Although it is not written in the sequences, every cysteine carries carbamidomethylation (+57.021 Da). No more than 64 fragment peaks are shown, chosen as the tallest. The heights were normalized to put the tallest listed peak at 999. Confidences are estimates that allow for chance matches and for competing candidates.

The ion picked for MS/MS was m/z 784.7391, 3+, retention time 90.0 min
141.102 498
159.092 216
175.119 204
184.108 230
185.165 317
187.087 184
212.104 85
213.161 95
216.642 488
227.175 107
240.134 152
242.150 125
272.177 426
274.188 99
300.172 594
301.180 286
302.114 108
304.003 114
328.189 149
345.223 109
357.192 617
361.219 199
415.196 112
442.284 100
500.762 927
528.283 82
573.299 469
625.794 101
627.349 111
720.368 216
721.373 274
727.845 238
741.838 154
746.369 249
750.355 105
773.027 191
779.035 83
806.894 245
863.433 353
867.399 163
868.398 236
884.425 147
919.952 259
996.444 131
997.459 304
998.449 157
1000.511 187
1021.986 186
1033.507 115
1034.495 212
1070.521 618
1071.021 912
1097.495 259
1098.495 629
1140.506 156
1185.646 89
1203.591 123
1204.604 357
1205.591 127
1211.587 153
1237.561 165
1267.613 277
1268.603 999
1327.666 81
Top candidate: LVDWILIQCGDDLQRPEPGK, 90%
PTMs: only the fixed ones; Elemental formula: C104H166N28O32S; Mass error: +0.5 ppm; Cleavages seen: 6 of 19; Protein: Transgelin-3 (tagln3a, A2BEV4); Position in protein: 30-49; Precursor neutral mass: 2351.195 Da
Fragment ions: 159.092 immonium W, 185.165 a2, 213.161 b2, 328.189 b3, 627.349 b5, 741.838 y13-NH3^2+, 750.355 y13^2+, 806.894 y14^2+, 863.433 y15^2+, 1070.521 y18^2+, 1071.021 y18^2+ 13C, 1211.587 y11
Probable second peptide in the scan: LWGLTEM(ox)FPDSVR [z=2] - 175.119 y1, 274.188 y2, 300.172 b2, 357.192 b3, 361.219 y3, 573.299 y5, 720.368 y6, 867.399 y7, 996.444 y8, 1097.495 y9

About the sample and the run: The material is from Danio rerio. Sample conditions: material: photoreceptor outer segments (retina); genotype: bbs1 knockout; time: adult, 5 months; extract: sucrose gradient enriched outer segments. Enzymatic digestion was performed using trypsin. Instrument and fragmentation method: Q Exactive HF, HCD.